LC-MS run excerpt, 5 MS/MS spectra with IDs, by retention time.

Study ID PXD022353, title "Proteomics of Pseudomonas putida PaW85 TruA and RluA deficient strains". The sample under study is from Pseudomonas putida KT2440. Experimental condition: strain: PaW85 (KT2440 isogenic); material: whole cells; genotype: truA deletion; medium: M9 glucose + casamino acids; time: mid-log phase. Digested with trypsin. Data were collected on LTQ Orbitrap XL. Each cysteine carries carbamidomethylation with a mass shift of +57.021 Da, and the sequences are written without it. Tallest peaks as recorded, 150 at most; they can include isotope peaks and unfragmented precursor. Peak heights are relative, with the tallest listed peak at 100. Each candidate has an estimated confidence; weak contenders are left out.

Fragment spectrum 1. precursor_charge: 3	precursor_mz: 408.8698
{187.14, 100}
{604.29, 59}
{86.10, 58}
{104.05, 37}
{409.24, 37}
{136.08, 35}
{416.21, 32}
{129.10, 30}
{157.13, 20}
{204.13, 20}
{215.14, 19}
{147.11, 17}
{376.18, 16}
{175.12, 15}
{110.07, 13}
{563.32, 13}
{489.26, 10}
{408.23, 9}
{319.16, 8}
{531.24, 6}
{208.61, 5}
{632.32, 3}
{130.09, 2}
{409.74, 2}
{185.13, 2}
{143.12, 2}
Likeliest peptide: KVATYMDPDGK
Probability correct: 99%
Calculated monoisotopic mass: 1223.5856 Da
Fragment annotation: imm M 104.05, y1-H2O 129.10, y1-NH3 130.09, imm Y 136.08, y1 147.11, y2 204.13, y4^2 208.61, y3 319.16, y4 416.21, y5 531.24, b5 563.32

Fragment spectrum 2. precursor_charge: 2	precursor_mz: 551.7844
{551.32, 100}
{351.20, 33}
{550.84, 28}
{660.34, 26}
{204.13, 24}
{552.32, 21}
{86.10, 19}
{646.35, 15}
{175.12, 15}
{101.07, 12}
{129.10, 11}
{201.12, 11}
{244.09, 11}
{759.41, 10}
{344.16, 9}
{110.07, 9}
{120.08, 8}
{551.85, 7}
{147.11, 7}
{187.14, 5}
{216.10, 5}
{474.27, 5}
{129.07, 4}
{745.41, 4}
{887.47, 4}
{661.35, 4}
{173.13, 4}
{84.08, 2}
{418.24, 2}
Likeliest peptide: TNQVWIADR
Probability correct: 99%
Calculated monoisotopic mass: 1101.5567 Da
Fragment annotation: imm L/I 86.10, imm Q 101.07, y1 175.12, b2 216.10, b3 344.16, y4 474.27, y5 660.34, y5+i 661.35, y6 759.41, y7 887.47
Likely interfering peptide: AGDLVIDGSVR/2 at m/z 551.30, with b2 129.07, b3 244.09, y4 418.24, y6 646.35, y7 745.41

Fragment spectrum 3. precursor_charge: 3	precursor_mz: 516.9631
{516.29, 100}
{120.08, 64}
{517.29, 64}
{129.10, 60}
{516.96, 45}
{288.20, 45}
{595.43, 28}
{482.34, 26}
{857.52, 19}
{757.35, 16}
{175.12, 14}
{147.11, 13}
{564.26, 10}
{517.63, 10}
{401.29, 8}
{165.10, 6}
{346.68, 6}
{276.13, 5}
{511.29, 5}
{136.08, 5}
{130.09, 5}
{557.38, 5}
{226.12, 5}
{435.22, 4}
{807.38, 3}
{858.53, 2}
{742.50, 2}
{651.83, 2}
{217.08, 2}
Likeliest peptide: VRLIIFDKESSNK
Probability correct: 99%
Calculated monoisotopic mass: 1547.8671 Da
Fragment annotation: b2-NH3^2 120.08, y1-H2O 129.10, y1-NH3 130.09, y1 147.11, int ES 217.08, y6^2 346.68, y4 435.22, b4 482.34, prec-NH3^3 511.29, prec^3 516.96, prec^3+i 517.29, prec^3+2i 517.63, y5 564.26, b5 595.43, b6 742.50, y7 807.38, b7 857.52, b7+i 858.53

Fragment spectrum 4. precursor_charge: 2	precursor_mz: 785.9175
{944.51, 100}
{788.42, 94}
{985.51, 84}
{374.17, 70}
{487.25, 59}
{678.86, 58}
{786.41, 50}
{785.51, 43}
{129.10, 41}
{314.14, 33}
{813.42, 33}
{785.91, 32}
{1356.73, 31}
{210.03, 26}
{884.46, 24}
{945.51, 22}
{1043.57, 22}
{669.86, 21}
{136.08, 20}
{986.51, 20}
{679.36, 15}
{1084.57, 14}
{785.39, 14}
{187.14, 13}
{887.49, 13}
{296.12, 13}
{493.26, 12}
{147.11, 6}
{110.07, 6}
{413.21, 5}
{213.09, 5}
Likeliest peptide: (-17.03)-QYVLVTAGGHGSLGTK
Probability correct: 90%
Calculated monoisotopic mass: 1569.8151 Da
Fragment annotation: imm H 110.07, y1-H2O 129.10, imm Y 136.08, y1 147.11, b3 374.17, b4 487.25, y11^2 493.26, prec^2 785.91, prec^2+i 786.41, y9 813.42, y10 884.46, y11 985.51, y11+i 986.51, y12 1084.57

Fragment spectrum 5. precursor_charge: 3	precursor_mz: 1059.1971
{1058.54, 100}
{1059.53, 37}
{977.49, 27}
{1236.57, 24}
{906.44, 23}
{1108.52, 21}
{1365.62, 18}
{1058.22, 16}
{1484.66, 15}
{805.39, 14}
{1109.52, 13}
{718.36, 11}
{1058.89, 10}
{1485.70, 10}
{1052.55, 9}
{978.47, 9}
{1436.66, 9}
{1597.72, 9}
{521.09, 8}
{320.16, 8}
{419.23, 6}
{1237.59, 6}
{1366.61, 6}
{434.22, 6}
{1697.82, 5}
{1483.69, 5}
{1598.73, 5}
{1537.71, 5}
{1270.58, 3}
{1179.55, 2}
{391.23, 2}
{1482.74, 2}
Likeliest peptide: GLSVAVKNANDGISIAQTAEGAMATSGNIMQR
Probability correct: 90%
Calculated monoisotopic mass: 3174.5761 Da
Fragment annotation: y3 434.22, y6 718.36, y7 805.39, y8 906.44, y9 977.49, b11-NH3 1052.55, y10 1108.52, y10+i 1109.52, y11 1179.55, y12 1236.57, y12+i 1237.59, y13 1365.62, y13+i 1366.61, y14 1436.66, y15 1537.71